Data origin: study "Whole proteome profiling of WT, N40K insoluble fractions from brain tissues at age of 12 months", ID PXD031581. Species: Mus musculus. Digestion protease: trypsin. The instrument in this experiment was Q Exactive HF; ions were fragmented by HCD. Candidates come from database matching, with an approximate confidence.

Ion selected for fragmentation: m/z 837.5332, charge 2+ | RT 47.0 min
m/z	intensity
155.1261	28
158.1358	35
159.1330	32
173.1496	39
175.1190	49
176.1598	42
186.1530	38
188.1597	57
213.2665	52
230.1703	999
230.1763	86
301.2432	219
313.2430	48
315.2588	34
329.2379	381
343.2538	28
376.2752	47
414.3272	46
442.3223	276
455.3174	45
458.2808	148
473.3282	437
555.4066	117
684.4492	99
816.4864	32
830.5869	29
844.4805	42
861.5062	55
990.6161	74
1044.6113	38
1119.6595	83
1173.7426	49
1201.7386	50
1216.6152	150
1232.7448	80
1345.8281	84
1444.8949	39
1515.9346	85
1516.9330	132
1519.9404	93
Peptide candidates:
1) [+229.1629]-VIIEC[+57.0215]K[+229.1629]PK[+229.1629] (very strong, 99%)
Calculated monoisotopic mass: 1673.0518 Da | Mass error: +0.0 ppm | Explained intensity: 71% | Backbone bonds with an ion: 7 of 7 | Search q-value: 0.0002 | Protein: Contactin-1 (Cntn1, P12960) | Location: 432-439 | Precursor neutral mass: 1673.052 Da | Residues the ladder does not order: none
What each peak is: 230.17 [tag ion]; 301.24 [a1]; 329.24 [b1]; 376.28 [y1]; 414.33 [a2]; 442.32 [b2]; 455.32 [y2-H2O]; 473.33 [y2]; 555.41 [b3]; 684.45 [b4]; 816.49 [a5]; 830.59 [y3]; 844.48 [b5]; 990.62 [y4]; 1119.66 [y5]; 1173.74 [a6]; 1201.74 [b6]; 1232.74 [y6]; 1345.83 [y7]